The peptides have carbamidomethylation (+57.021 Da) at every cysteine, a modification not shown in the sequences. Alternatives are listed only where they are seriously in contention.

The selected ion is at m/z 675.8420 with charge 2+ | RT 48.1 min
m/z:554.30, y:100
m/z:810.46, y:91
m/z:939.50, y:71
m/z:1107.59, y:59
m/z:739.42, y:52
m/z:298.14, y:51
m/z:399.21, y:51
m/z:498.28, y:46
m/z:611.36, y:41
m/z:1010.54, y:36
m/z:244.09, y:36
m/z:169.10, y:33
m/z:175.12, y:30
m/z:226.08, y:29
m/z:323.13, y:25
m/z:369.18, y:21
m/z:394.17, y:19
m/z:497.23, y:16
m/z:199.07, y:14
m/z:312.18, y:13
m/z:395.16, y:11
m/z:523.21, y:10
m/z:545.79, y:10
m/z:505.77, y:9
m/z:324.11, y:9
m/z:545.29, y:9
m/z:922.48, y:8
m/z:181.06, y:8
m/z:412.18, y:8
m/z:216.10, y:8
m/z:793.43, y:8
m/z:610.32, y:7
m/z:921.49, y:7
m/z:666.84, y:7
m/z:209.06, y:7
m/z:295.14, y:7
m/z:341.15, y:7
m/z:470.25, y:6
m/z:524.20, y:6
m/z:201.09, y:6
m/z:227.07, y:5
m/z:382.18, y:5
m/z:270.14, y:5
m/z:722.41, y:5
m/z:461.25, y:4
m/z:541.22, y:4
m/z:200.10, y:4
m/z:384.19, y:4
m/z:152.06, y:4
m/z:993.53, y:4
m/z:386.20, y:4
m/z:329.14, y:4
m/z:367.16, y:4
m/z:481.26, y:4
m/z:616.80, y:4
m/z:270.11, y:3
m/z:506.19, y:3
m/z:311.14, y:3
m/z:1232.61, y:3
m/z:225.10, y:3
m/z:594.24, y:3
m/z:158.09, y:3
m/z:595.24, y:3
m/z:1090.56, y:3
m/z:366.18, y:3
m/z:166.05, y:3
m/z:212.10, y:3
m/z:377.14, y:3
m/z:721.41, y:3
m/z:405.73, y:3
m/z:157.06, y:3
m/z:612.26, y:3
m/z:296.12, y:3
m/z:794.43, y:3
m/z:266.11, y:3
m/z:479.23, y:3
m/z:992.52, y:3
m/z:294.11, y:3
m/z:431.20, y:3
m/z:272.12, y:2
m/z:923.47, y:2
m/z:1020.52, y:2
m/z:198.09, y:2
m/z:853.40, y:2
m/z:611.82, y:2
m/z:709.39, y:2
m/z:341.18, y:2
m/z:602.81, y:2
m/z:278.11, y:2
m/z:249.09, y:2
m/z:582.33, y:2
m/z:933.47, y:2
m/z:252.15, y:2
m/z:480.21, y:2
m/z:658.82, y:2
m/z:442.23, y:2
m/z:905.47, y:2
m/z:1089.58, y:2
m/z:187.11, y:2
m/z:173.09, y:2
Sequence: ENPAEAQIVSHR (near certain, 99%)
Mods: none; Mass error: +0.5 ppm; Explained intensity: 88%; Bond coverage: 10 of 11; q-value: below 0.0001; Organism: Ruegeria pomeroyi
Peak identities:
158.09	y1-NH3
169.10	int(PA)
173.09	int(AE-CO)
175.12	y1
187.11	int(VS)
200.10	int(AQ)
201.09	int(AE)
212.10	int(NP)
216.10	a2
225.10	int(SH)
226.08	b2-H2O
227.07	b2-NH3
244.09	b2
272.12	int(AEA)
298.14	int(PAE)
311.14	int(EAQ-H2O)
312.18	y2
323.13	b3-H2O
324.11	b3-NH3
329.14	int(EAQ)
341.15	b3
369.18	int(PAEA)
382.18	y3-NH3
384.19	a4
394.17	b4-H2O
395.16	b4-NH3
399.21	y3
405.73	y7^2
412.18	b4
442.23	int(EAQI)
461.25	y8-H2O^2
470.25	y8^2
497.23	int(PAEAQ)
498.28	y4
505.77	y9^2
523.21	b5-H2O
524.20	b5-NH3
541.22	b5
545.29	y10-H2O^2
545.79	y10-NH3^2
554.30	y10^2
595.24	b6-NH3
602.81	y11-NH3^2
610.32	int(PAEAQI)
611.36	y5
612.26	b6
666.84	prec-H2O^2
721.41	y6-H2O
739.42	y6
793.43	y7-NH3
810.46	y7
853.40	b8
921.49	y8-H2O
922.48	y8-NH3
939.50	y8
992.52	y9-H2O
1010.54	y9
1089.58	y10-H2O
1090.56	y10-NH3
1107.59	y10

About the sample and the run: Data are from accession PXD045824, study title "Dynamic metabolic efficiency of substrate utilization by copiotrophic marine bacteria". Species listed for the study: Alteromonas macleodii and Ruegeria pomeroyi DSS-3. Experimental condition: strain: DSS-3; material: cells; medium: glucose + acetate. The peptides come from proteins digested with trypsin. Instrument: Orbitrap Fusion.